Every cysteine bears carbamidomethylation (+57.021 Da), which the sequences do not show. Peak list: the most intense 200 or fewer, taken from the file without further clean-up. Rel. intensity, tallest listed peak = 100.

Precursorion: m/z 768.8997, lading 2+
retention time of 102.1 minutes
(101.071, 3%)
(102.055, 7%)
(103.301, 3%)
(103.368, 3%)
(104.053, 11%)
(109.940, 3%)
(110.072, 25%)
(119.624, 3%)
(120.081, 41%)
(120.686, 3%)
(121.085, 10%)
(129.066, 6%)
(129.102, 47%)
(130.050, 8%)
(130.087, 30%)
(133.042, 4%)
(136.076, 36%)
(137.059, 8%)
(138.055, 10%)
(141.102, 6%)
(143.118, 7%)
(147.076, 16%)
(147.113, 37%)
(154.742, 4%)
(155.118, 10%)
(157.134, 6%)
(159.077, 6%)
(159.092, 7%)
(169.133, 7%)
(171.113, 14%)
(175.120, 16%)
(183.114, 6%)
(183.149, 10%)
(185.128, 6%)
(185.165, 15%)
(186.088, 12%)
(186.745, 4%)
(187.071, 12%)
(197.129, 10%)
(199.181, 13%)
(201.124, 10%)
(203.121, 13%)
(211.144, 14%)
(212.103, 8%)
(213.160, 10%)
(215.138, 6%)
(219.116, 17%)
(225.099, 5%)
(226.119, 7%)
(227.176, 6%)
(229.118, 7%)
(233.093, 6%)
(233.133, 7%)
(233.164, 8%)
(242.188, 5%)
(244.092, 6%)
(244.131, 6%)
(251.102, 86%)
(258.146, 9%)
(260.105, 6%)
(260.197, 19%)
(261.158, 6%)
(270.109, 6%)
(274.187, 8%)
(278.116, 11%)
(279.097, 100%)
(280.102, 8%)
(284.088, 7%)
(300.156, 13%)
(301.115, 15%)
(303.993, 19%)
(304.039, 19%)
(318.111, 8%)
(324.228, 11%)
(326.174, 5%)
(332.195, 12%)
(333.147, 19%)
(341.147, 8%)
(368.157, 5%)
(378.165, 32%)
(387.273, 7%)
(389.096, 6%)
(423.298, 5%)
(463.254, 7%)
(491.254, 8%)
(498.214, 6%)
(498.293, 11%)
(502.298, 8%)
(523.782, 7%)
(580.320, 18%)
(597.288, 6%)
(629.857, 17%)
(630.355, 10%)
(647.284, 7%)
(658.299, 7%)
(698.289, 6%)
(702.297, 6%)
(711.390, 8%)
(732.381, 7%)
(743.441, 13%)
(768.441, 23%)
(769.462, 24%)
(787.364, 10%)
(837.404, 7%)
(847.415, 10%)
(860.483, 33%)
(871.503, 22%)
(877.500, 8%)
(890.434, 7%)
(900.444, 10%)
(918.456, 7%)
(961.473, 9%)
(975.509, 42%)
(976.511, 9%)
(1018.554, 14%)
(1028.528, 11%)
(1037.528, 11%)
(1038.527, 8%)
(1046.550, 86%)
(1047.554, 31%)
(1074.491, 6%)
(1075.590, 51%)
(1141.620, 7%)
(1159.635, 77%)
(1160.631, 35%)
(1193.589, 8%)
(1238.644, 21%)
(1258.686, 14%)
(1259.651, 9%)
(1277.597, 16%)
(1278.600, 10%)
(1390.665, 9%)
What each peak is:
mz,ion
147.113,y1
260.197,y2
860.483,y7
975.509,y8
1046.550,y9
523.782,y9++
1159.635,y10
580.320,y10++
1258.686,y11
629.857,y11++
711.390,y12++
279.097,b2
378.165,b3
491.254,b4
1277.597,b11
129.102,y1-H2O
130.087,y1-NH3
242.188,y2-H2O
1028.528,y9-H2O
1141.620,y10-H2O
251.102,a2
463.254,a4
157.134,int(LA-CO)
159.077,int(AD-CO)
183.114,int(SI-H2O)
185.128,int(LA)
185.165,int(VL-CO)
187.071,int(AD)
201.124,int(SI)
213.160,int(VL)
300.156,int(LAD)
102.055,imm. E
136.076,imm. Y
280.102,b2 isotope
630.355,y11++ isotope
976.511,y8 isotope
1047.554,y9 isotope
1160.631,y10 isotope
1278.600,b11 isotope
ID: N(+0.98)YVLADSIRDELK
Chance of being right: 99%
Elemental formula: C67H109N17O24; Theoretical neutral mass: 1535.7831 Da; Protein: Cysteine--tRNA ligase (cysS, A0ABN0B845); Precursor neutral mass: 1535.785 Da; Order not shown by the fragments: S7-E11

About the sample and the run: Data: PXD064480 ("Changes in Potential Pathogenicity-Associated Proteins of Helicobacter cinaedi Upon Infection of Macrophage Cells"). The sample analysed here came from Helicobacter cinaedi CCUG 18818 = ATCC BAA-847. Recorded for this sample: strain: ATCC BAA-847. Protein cleavage by trypsin. Spectrometer: Q Exactive HF.